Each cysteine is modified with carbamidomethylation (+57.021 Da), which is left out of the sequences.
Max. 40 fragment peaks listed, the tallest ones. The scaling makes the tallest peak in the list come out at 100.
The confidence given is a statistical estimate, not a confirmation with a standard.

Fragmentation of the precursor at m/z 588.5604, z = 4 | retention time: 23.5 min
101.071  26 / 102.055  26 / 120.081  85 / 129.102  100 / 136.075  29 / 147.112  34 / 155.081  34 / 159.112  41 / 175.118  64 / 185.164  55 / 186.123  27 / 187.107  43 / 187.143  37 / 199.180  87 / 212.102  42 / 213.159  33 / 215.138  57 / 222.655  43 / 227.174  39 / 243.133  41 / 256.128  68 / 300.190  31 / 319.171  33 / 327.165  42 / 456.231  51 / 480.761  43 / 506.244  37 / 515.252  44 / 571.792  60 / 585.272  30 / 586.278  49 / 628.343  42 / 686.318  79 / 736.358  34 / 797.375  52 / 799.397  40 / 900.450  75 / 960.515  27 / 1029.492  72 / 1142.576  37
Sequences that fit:
#1 VKQDDPNLSVIIETLTEHGSR, probability 99%
Modifications: none; Chemical formula: C100H167N29O36; Calculated monoisotopic mass: 2350.2129 Da; Intensity explained: 68%; Bonds covered: 11 of 20; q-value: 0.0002; Order not shown by the fragments: V1-D5, P6-N7, L8-I11, G19-S20
Fragment matches: [(101.071, "imm Q"), (102.055, "imm E"), (159.112, "int. SV-CO"), (175.118, "y1"), (185.164, "int. VI-CO"), (187.107, "int. SV"), (187.143, "int. TL-CO"), (199.180, "int. II-CO"), (212.102, "int. PN"), (213.159, "int. VI"), (215.138, "int. TL"), (227.174, "int. II"), (243.133, "int. IE"), (300.190, "int. LSV"), (319.171, "y3"), (456.231, "y4"), (506.244, "y9-H2O²⁺"), (515.252, "y9²⁺"), (571.792, "y10²⁺"), (585.272, "y5"), (586.278, "b5"), (686.318, "y6"), (797.375, "b7"), (799.397, "y7"), (900.450, "y8"), (1029.492, "y9"), (1142.576, "y10")]

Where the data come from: The digest was prepared with trypsin. Instrument: Q Exactive HF; fragmentation: HCD.